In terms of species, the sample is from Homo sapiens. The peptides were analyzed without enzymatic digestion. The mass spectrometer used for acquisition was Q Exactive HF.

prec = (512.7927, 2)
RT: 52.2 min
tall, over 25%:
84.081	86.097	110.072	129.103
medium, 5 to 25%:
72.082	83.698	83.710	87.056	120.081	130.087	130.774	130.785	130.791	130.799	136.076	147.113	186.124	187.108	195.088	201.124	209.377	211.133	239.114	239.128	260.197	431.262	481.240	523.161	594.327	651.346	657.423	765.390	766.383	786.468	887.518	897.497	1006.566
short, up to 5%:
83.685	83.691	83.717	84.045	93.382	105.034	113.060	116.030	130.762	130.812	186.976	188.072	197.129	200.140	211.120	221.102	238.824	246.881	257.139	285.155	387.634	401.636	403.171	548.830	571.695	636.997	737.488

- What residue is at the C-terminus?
  K = lysine.

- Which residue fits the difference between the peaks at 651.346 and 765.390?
  For a gap of 114.044, the match is asparagine (N), with residue mass 114.043.

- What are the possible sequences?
  - HTELLGNLK (prob. 0.99)

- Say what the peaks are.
  84.05: immonium E-H2O, 84.08: immonium K-NH3, 86.10: immonium L/I, 87.06: immonium N, 110.07: immonium H, 129.10: y1-H2O+, 130.09: y1-NH3+, 147.11: y1+, 211.12: a2+, 221.10: b2-H2O+, 239.11: b2+, 260.20: y2+, 285.16: int LGN, 431.26: y4+, 481.24: b4+, 594.33: b5+, 651.35: b6+, 657.42: y6+, 765.39: b7+, 786.47: y7+, 887.52: y8+

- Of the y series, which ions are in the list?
  y1, y2, y4, y6, y7 and y8.

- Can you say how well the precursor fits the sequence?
  Against the calculated m/z of 512.7929, the error is -0.4 ppm.